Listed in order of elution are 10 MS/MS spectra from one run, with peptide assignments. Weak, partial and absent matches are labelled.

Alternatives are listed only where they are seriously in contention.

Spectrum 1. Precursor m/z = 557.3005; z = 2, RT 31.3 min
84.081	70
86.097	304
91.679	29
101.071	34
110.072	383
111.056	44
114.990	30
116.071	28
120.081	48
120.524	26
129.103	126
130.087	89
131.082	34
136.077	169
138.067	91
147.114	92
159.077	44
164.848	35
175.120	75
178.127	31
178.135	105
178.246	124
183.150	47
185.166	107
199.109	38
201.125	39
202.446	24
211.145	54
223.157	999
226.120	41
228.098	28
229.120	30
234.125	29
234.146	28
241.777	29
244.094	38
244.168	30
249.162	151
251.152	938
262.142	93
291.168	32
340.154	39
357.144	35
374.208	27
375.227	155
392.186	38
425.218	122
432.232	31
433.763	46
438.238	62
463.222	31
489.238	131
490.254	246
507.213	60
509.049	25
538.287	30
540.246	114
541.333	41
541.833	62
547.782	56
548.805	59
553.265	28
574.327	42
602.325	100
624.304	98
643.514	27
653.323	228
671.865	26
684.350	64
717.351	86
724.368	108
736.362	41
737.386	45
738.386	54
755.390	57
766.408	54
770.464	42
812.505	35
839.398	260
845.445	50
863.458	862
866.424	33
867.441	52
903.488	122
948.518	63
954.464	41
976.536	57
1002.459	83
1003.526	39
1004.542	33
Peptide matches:
1. HLPIYN[Deamidated]LDK, probability 99%
Labelled peaks: 147.114 y1+; 262.142 y2+; 375.227 y3+; 490.254 y4+; 653.323 y5+; 766.408 y6+; 863.458 y7+; 432.232 y7++; 976.536 y8+; 251.152 b2+; 129.103 y1-H2O+; 130.087 y1-NH3+; 845.445 y7-H2O+; 223.157 a2+; 183.150 internal-LP-CO; 201.125 internal-N[Deamidated]L-CO; 211.145 internal-LP; 229.120 internal-N[Deamidated]L; 374.208 internal-PIY; 392.186 internal-IYN[Deamidated]; 489.238 internal-PIYN[Deamidated]; 507.213 internal-YN[Deamidated]LD; 602.325 internal-PIYN[Deamidated]L; 717.351 internal-PIYN[Deamidated]LD; 84.081 immonium K-NH3; 86.097 immonium L/I; 110.072 immonium H; 136.077 immonium Y

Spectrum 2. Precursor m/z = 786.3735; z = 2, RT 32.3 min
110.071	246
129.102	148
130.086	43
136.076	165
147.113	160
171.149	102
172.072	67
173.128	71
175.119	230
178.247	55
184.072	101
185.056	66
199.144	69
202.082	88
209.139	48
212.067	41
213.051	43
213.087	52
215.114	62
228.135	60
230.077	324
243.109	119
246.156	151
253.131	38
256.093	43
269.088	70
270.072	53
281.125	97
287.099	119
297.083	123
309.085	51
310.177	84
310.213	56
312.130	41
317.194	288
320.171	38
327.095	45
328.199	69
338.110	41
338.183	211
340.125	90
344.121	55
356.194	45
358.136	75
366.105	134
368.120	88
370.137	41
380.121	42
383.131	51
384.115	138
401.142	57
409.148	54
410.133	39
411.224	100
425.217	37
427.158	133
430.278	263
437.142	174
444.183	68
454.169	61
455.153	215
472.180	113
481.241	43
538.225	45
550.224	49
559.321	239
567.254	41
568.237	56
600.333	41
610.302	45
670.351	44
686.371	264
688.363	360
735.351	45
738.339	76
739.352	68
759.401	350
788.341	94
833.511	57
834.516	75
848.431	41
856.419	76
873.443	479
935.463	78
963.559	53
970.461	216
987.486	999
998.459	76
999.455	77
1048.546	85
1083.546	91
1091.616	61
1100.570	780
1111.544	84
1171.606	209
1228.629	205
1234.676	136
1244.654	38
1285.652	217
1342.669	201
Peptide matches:
1. NN[Deamidated]GGGALNNAEELAAR, probability 98%
Labelled peaks: 175.119 y1+; 246.156 y2+; 317.194 y3+; 430.278 y4+; 559.321 y5+; 688.363 y6+; 759.401 y7+; 873.443 y8+; 987.486 y9+; 1100.570 y10+; 1171.606 y11+; 1228.629 y12+; 1285.652 y13+; 1342.669 y14+; 230.077 b2+; 287.099 b3+; 344.121 b4+; 401.142 b5+; 472.180 b6+; 670.351 y6-H2O+; 856.419 y8-NH3+; 970.461 y9-NH3+; 1083.546 y10-NH3+; 212.067 b2-H2O+; 213.051 b2-NH3+; 269.088 b3-H2O+; 270.072 b3-NH3+; 327.095 b4-NH3+; 383.131 b5-H2O+; 384.115 b5-NH3+; 454.169 b6-H2O+; 455.153 b6-NH3+; 567.254 b7-H2O+; 568.237 b7-NH3+; 202.082 a2+; 444.183 a6+; 172.072 internal-GGG; 228.135 internal-LN; 243.109 internal-GGGA; 356.194 internal-GALN

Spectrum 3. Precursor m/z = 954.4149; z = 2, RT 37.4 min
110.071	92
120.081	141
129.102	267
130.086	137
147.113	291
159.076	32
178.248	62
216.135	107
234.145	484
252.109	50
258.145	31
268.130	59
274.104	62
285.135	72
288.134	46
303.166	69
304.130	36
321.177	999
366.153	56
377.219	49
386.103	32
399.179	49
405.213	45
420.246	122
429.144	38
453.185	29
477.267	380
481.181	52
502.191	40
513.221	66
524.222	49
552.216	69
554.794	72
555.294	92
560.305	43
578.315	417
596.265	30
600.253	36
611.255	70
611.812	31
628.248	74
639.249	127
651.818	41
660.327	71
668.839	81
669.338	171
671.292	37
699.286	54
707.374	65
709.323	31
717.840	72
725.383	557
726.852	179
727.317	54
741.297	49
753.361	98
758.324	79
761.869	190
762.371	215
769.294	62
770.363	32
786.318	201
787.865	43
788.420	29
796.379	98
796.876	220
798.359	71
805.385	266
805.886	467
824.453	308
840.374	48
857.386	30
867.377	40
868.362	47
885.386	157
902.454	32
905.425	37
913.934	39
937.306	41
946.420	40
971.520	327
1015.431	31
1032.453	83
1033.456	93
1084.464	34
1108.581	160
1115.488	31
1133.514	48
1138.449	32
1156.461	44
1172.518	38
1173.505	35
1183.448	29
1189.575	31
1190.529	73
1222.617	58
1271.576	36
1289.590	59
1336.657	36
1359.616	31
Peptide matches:
1. FC[Trioxidation]SADNNHFVFTGVSSK, probability 90%
Labelled peaks: 147.113 y1+; 234.145 y2+; 321.177 y3+; 420.246 y4+; 477.267 y5+; 578.315 y6+; 725.383 y7+; 824.453 y8+; 971.520 y9+; 1108.581 y10+; 554.794 y10++; 1222.617 y11+; 611.812 y11++; 1336.657 y12+; 668.839 y12++; 761.869 y14++; 805.385 y15++; 386.103 b3+; 937.306 b8+; 1183.448 b10+; 129.102 y1-H2O+; 130.086 y1-NH3+; 216.135 y2-H2O+; 303.166 y3-H2O+; 560.305 y6-H2O+; 707.374 y7-H2O+; 660.327 y12-NH3++; 717.840 y13-NH3++; 753.361 y14-NH3++; 796.379 y15-H2O++; 796.876 y15-NH3++; 159.076 internal-SA; 252.109 internal-NH; 258.145 internal-TGV; 274.104 internal-SAD; 285.135 internal-HF; 366.153 internal-NNH; 399.179 internal-NHF; 405.213 internal-VFTG; 481.181 internal-DNNH; 513.221 internal-NNHF; 110.071 immonium H; 120.081 immonium F; 555.294 y10++ isotope; 762.371 y14++ isotope; 805.886 y15++ isotope

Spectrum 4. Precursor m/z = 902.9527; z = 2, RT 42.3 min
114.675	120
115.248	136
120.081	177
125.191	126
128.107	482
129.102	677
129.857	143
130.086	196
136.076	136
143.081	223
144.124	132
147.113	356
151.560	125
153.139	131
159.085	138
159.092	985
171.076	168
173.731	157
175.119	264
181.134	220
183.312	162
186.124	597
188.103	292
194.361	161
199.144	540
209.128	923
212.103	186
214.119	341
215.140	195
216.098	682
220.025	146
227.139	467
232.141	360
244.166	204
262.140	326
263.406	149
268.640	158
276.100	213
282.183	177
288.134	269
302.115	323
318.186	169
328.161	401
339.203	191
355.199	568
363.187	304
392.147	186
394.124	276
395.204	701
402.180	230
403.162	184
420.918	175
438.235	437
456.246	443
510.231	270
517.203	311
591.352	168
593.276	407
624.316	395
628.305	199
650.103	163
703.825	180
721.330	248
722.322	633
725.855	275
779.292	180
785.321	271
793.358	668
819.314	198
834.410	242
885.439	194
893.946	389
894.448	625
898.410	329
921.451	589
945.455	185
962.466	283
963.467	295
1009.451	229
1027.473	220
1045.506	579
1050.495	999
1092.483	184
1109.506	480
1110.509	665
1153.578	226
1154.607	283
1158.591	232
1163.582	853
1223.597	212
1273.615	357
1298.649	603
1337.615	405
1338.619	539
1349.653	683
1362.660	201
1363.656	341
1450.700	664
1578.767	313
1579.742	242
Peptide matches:
1. [Acetyl]-LAQTWIEKAETETDK, probability 90%
Labelled peaks: 147.113 y1+; 262.140 y2+; 363.187 y3+; 593.276 y5+; 722.322 y6+; 793.358 y7+; 921.451 y8+; 1050.495 y9+; 1163.582 y10+; 1349.653 y11+; 1450.700 y12+; 725.855 y12++; 1578.767 y13+; 227.139 b2+; 355.199 b3+; 456.246 b4+; 129.102 y1-H2O+; 130.086 y1-NH3+; 209.128 b2-H2O+; 438.235 b4-H2O+; 624.316 b5-H2O+; 128.107 a1+; 199.144 a2+; 893.946 parent-H2O++; 894.448 parent-NH3++; 288.134 internal-TW; 159.092 immonium W

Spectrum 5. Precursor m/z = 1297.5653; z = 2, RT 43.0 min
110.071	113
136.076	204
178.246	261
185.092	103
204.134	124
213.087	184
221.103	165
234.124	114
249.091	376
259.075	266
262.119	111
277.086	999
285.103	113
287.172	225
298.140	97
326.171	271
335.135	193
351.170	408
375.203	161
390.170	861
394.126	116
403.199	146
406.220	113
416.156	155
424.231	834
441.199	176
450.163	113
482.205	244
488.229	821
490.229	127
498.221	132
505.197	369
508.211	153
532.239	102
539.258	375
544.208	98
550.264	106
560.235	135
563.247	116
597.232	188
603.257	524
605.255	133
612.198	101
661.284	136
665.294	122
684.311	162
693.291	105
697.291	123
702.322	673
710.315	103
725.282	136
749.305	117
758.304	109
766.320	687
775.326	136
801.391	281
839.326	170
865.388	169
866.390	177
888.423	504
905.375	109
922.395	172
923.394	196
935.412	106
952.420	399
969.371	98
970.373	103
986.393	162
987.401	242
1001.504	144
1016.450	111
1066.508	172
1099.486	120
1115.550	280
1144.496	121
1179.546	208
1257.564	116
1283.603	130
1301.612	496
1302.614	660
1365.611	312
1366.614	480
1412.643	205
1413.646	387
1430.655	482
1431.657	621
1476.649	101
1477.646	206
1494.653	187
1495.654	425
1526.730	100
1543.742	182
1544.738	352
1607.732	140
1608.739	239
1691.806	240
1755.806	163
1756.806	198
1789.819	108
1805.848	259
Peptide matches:
1. M[Oxidation]ELDGYNFIEGEN[Deamidated]LSVYDHMAK isolated at M+2, probability 35%
Labelled peaks: 277.086 b2+; 390.170 b3+; 505.197 b4+; 725.282 b6+; 839.326 b7+; 986.393 b8+; 1099.486 b9+; 213.087 b2-CH4SO+; 259.075 b2-H2O+; 326.171 b3-CH4SO+; 441.199 b4-CH4SO+; 498.221 b5-CH4SO+; 544.208 b5-H2O+; 661.284 b6-CH4SO+; 775.326 b7-CH4SO+; 922.395 b8-CH4SO+; 969.371 b8-NH3+; 249.091 a2+; 697.291 a6+; 110.071 immonium H; 136.076 immonium Y; 923.394 b8-CH4SO+ isotope; 970.373 b8-NH3+ isotope; 987.401 b8+ isotope

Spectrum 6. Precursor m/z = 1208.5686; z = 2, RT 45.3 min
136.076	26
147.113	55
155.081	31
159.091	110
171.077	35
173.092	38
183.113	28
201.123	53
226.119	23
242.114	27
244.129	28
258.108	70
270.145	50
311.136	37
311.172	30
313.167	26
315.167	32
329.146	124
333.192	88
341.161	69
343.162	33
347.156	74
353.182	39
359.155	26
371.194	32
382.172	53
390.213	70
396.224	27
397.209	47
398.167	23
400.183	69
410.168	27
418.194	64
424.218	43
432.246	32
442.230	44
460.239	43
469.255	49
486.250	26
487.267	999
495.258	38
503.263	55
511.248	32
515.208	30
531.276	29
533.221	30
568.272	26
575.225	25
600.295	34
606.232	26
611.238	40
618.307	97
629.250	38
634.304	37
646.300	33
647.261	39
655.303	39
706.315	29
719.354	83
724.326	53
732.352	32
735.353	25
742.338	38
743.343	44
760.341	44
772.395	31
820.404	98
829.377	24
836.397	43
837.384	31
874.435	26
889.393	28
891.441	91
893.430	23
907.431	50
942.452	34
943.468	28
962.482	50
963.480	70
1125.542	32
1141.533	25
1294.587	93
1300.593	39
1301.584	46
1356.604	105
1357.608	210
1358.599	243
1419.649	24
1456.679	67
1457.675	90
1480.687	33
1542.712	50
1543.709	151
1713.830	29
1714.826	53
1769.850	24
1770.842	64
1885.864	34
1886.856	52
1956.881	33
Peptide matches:
1. ITSTAADGGLSVGC[Carbamidomethyl]YAATTMPGWK isolated at M+1, probability 90%
Labelled peaks: 147.113 y1+; 333.192 y2+; 390.213 y3+; 487.267 y4+; 618.307 y5+; 719.354 y6+; 820.404 y7+; 891.441 y8+; 962.482 y9+; 1125.542 y10+; 469.255 y4-H2O+; 226.119 internal-TAA-H2O; 244.129 internal-TAA; 258.108 internal-AAD; 315.167 internal-GGLS; 341.161 internal-PGW; 343.162 internal-DGGL; 359.155 internal-TAAD; 136.076 immonium Y; 159.091 immonium W; 963.480 y9+ isotope

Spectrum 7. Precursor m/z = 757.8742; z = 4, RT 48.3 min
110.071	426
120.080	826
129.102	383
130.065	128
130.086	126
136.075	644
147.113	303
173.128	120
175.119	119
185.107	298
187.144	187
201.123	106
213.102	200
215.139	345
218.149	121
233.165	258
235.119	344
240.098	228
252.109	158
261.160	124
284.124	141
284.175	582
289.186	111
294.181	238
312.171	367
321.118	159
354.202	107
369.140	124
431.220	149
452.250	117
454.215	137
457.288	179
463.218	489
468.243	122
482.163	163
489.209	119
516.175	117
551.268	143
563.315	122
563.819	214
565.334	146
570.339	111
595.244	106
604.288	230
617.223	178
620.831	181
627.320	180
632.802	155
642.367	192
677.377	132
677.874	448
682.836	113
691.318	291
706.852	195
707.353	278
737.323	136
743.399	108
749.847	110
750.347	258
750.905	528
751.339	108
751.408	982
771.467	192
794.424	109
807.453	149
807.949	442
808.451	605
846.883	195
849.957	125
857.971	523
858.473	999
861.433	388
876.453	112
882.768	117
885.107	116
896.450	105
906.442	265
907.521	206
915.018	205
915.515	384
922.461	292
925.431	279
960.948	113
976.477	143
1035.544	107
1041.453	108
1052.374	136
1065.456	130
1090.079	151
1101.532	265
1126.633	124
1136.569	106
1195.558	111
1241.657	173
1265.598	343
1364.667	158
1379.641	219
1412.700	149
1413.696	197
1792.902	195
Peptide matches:
1. EQEM[Oxidation]TSQSDFITLFIDAFHKNAPGRK isolated at M+2, probability 90%
Labelled peaks: 147.113 y1+; 457.288 y4+; 642.367 y6+; 907.521 y8+; 563.315 y10++; 620.831 y11++; 677.377 y12++; 750.905 y13++; 807.453 y14++; 857.971 y15++; 1052.374 b9+; 129.102 y1-H2O+; 130.086 y1-NH3+; 240.098 b2-H2O+; 369.140 b3-H2O+; 516.175 b4-H2O+; 617.223 b5-H2O+; 463.218 internal-SDFI; 110.071 immonium H; 120.080 immonium F; 563.819 y10++ isotope; 677.874 y12++ isotope; 751.408 y13++ isotope; 807.949 y14++ isotope; 808.451 y14++ 2nd isotope; 858.473 y15++ isotope

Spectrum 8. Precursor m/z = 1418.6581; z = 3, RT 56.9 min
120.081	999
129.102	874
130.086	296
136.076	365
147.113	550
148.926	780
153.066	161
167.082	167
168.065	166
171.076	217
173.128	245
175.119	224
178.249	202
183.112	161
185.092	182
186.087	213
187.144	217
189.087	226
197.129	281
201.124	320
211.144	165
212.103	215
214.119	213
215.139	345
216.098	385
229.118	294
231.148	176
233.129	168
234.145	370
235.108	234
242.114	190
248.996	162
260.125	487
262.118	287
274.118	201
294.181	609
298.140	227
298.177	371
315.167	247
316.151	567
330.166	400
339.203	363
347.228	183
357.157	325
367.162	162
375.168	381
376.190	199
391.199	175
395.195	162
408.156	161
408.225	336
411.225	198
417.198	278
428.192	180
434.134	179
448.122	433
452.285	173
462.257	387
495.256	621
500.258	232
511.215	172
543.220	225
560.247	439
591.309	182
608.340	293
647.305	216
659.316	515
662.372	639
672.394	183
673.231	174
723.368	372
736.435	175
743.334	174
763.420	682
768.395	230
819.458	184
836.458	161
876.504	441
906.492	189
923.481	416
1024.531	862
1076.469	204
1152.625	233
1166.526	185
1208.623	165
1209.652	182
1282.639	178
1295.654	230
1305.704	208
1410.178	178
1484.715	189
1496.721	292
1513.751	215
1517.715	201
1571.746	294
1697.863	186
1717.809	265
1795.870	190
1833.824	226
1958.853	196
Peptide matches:
1. KITTLDFSNFN[Deamidated]TDNVTNTNTM[Oxidation]FFSC[Carbamidomethyl]DAITSLDLSNFK, probability 45%
2. KITTLDFSN[Deamidated]FNTDNVTNTNTM[Oxidation]FFSC[Carbamidomethyl]DAITSLDLSNFK, probability 25%
3. KITTLDFSNFNTDNVTN[Deamidated]TNTM[Oxidation]FFSC[Carbamidomethyl]DAITSLDLSNFK, probability 5%
4. KITTLDFSNFNTDN[Deamidated]VTNTNTM[Oxidation]FFSC[Carbamidomethyl]DAITSLDLSNFK, probability 5%
Labelled peaks under the best match: 147.113 y1+; 294.181 y2+; 408.225 y3+; 495.256 y4+; 608.340 y5+; 723.368 y6+; 836.458 y7+; 923.481 y8+; 1024.531 y9+; 1717.809 y15+; 672.394 b6+; 819.458 b7+; 906.492 b8+; 1282.639 b11+; 129.102 y1-H2O+; 130.086 y1-NH3+; 391.199 y3-NH3+; 591.309 y5-NH3+; 298.140 internal-SLD-H2O; 315.167 internal-NVT; 316.151 internal-SLD; 330.166 internal-TLD; 376.190 internal-LDF; 417.198 internal-TSLD; 434.134 internal-SC[Carbamidomethyl]DA; 120.081 immonium F

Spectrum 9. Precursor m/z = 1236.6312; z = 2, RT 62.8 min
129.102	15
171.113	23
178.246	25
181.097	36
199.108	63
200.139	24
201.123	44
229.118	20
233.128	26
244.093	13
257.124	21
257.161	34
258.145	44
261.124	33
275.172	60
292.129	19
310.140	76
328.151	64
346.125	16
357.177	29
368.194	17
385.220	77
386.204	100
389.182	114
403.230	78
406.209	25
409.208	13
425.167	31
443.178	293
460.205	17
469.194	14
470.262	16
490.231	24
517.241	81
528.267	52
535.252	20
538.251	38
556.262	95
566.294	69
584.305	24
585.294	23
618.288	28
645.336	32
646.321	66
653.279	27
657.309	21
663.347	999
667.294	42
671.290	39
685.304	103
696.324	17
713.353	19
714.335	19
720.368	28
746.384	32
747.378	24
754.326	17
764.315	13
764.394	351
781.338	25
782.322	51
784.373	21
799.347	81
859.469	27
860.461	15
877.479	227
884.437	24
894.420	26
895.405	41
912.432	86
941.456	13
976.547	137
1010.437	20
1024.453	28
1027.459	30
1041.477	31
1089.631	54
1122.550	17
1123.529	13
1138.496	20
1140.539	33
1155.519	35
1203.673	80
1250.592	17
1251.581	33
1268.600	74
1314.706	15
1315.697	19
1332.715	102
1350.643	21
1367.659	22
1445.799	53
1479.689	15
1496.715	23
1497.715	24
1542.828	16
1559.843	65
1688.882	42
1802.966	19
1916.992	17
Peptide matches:
1. N[Deamidated]IPTEDLENLENLVLTPYQQK, probability 99%
Labelled peaks: 275.172 y2+; 403.230 y3+; 566.294 y4+; 663.347 y5+; 764.394 y6+; 877.479 y7+; 976.547 y8+; 1089.631 y9+; 1203.673 y10+; 1332.715 y11+; 1445.799 y12+; 1559.843 y13+; 1688.882 y14+; 1916.992 y16+; 229.118 b2+; 556.262 b5+; 671.290 b6+; 784.373 b7+; 1027.459 b9+; 1140.539 b10+; 1496.715 b13+; 129.102 y1-H2O+; 257.161 y2-H2O+; 258.145 y2-NH3+; 385.220 y3-H2O+; 386.204 y3-NH3+; 646.321 y5-NH3+; 746.384 y6-H2O+; 859.469 y7-H2O+; 1314.706 y11-H2O+; 1315.697 y11-NH3+; 1542.828 y13-NH3+; 409.208 b4-H2O+; 538.251 b5-H2O+; 653.279 b6-H2O+; 895.405 b8-H2O+; 1010.437 b9-NH3+; 1251.581 b11-H2O+; 1479.689 b13-NH3+; 201.123 a2+; 528.267 a5+; 171.113 internal-PT-CO; 181.097 internal-PT-H2O; 199.108 internal-PT; 233.128 internal-PY-CO; 244.093 internal-EN; 257.124 internal-QQ; 261.124 internal-PY; 292.129 internal-YQ; 310.140 internal-PTE-H2O; 328.151 internal-PTE; 346.125 internal-TED; 357.177 internal-LEN; 389.182 internal-PYQ; 443.178 internal-PTED; 470.262 internal-LENL; 490.231 internal-TPYQ; 517.241 internal-PYQQ; 685.304 internal-PTEDLE; 1497.715 b13+ isotope

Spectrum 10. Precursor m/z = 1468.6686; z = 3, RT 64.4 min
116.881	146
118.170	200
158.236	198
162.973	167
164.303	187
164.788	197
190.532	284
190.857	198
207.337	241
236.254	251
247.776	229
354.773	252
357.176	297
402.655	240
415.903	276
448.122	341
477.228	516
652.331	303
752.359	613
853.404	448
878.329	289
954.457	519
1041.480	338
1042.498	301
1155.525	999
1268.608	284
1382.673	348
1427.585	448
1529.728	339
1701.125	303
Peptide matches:
1. YSN[Deamidated]DPSEYHAFAAAYNDATTIAEKLEFNINSTTGAFTNDK isolated at M+1, probability 30%
2. YSNDPSEYHAFAAAYN[Deamidated]DATTIAEKLEFNINSTTGAFTNDK isolated at M+1, probability 25%
Labelled peaks under the best match: 477.228 y4+; 752.359 y7+; 853.404 y8+; 954.457 y9+; 1041.480 y10+; 1155.525 y11+; 1268.608 y12+; 1382.673 y13+; 1529.728 y14+

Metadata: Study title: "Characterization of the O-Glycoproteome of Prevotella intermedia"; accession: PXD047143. The origin of the sample is Prevotella intermedia ATCC 25611 = DSM 20706. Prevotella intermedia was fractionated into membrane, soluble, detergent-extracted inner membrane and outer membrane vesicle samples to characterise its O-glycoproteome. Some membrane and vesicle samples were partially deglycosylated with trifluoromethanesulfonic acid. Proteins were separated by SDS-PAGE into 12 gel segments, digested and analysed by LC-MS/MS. Recorded for this sample: strain: ATCC 25611. The sample was digested using trypsin. The peptides were measured on Orbitrap Fusion Lumos.